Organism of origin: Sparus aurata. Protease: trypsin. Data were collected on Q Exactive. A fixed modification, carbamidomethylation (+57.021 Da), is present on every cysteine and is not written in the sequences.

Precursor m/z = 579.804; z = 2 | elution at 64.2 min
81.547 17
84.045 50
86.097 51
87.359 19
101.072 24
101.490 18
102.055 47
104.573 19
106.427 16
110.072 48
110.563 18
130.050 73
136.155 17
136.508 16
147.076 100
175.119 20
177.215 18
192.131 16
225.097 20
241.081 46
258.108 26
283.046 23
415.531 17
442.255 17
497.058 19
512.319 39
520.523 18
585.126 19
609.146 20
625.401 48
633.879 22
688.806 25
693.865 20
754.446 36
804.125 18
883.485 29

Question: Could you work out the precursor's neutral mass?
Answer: Computed: 1157.593 Da. Method: (m/z − 1.00728) × 2.

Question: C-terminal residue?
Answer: Q, glutamine.

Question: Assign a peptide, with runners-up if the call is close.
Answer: RLEILEEEQ (99%)

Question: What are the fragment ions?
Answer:
  84.045 imm(E-H2O)
  86.097 imm(L/I)
  101.072 imm(Q)
  102.055 imm(E)
  130.050 y(1)-NH3
  147.076 y(1)
  258.108 y(2)-H2O
  512.319 b(4)
  625.401 b(5)
  754.446 b(6)
  883.485 b(7)